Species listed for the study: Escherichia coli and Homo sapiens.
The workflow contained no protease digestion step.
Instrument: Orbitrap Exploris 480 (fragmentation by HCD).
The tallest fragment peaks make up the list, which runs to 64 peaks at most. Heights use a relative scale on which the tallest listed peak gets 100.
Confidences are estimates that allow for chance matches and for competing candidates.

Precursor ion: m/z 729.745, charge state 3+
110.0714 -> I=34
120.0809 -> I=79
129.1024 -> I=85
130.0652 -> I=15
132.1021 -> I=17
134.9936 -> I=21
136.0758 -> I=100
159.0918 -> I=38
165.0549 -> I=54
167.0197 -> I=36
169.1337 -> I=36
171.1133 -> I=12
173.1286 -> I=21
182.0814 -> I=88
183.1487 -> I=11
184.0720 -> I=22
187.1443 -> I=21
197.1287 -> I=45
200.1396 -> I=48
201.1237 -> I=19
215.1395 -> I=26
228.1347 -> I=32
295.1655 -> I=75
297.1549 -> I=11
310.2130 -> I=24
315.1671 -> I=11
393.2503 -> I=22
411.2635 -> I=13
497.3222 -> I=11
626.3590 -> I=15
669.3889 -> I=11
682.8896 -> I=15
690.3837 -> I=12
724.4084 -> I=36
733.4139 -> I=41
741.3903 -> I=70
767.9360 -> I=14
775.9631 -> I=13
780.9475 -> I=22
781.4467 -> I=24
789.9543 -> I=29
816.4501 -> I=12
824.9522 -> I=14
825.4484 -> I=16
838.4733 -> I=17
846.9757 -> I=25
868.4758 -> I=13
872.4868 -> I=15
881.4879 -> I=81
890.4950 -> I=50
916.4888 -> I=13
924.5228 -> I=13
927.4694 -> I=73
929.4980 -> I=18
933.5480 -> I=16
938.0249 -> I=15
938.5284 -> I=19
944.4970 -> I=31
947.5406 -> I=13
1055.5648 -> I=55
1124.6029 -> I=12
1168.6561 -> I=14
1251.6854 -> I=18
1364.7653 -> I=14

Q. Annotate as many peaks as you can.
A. y1 +Y = 182.0814, y2 +I = 295.1655, b2 +NI = 228.1347, b4 +LR = 497.3222, b5 +E = 626.3590, b6 +D = 741.3903, b7 +W = 927.4694, b8 +K = 1055.5648, b10 +PV = 1251.6854, b11 +L = 1364.7653, b11++ = 682.8896, b12++ +T = 733.4139, b13++ +I = 789.9543, b14++ +N = 846.9757, b15++ +S = 890.4950, b12-H2O++ = 724.4084, b13-H2O++ = 780.9475, b15-H2O++ = 881.4879, b16-H2O++ = 938.0249, b16-NH3++ = 938.5284, a2 = 200.1396, internal-PV-CO = 169.1337, internal-SI-CO = 173.1286, internal-LT-CO = 187.1443, internal-PV = 197.1287, internal-SI = 201.1237, internal-LT = 215.1395, internal-INS-H2O = 297.1549, internal-PVL = 310.2130, internal-INS = 315.1671, internal-PVLT = 411.2635, imm(Y) = 136.0758, imm(W) = 159.0918, b13-H2O++ iso1 = 781.4467

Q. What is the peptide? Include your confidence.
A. NILREDWKPVLTINSIIY - 0.99

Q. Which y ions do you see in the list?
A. y1 and y2.

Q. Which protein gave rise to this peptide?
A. NEDD8-conjugating enzyme Ubc12 (UBE2M, P61081, Homo sapiens), residues 113 to 130.